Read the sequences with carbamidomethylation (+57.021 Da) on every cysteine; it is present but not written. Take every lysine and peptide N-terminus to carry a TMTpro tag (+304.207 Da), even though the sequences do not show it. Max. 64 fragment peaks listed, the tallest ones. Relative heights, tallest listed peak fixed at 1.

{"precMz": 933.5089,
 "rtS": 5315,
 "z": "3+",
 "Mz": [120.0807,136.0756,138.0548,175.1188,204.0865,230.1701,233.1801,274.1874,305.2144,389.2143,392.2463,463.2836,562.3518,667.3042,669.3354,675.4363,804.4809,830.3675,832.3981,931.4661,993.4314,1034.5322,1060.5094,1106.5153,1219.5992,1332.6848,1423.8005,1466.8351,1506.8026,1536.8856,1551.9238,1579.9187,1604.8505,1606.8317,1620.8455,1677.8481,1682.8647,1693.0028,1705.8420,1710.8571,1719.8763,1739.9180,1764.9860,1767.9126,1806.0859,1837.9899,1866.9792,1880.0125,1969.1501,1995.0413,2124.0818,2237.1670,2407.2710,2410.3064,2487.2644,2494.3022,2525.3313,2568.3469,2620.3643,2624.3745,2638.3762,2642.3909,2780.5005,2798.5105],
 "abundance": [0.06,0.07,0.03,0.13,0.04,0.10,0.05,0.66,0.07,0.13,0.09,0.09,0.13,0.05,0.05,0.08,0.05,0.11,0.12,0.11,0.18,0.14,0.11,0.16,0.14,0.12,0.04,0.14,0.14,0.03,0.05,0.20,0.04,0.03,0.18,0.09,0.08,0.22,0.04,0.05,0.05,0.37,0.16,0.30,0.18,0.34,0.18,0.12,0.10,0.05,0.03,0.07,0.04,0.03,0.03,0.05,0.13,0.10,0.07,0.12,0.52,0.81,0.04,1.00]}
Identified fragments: y1 (175.1188), y2 (274.1874), y3 (389.2143), y5 (667.3042), y6 (830.3675), y7 (993.4314), y8 (1106.5153), y9 (1219.5992), y10 (1332.6848), y11 (1764.9860), y12 (1880.0125), y13 (1995.0413), y14 (2124.0818), y15 (2237.1670), y17 (2407.2710), b1 (392.2463), b2 (463.2836), b3 (562.3518), b4 (675.4363), b5 (804.4809), b7 (1034.5322), b8 (1466.8351), b9 (1579.9187), b10 (1693.0028), b11 (1806.0859), b12 (1969.1501), b15 (2410.3064), b16 (2525.3313), a9 (1551.9238), precursor (2798.5105), immonium Y (136.0756), intact tag (305.2144)
Peptide matches: {"SAVLEDDKLLLYYYDDVR": "99%"}
Theoretical neutral mass: 2797.5035 Da; Error: +0.5 ppm; Intensity explained: 53%; Bonds covered: 16 of 17; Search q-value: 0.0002; Source protein: Long-chain-fatty-acid--CoA ligase 1 (Acsl1, P18163); Residues: 74-91; Protein's organism: Rattus norvegicus; Observed mass: 2797.505 Da; Stretches of unproven order: Y14-D15

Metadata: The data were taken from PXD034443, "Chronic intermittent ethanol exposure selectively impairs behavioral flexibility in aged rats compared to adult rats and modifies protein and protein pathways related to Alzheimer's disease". The biological source of the sample is Rattus norvegicus. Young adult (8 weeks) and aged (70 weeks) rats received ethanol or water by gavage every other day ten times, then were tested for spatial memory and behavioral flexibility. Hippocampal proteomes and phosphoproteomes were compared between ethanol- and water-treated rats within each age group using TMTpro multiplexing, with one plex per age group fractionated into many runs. Experimental condition: material: hippocampus; time: young adult (8 weeks old at start); tmt mix: ethanol gavage and water gavage rats; fraction: 22. Proteolytic enzyme: trypsin. MS used: Q Exactive HF.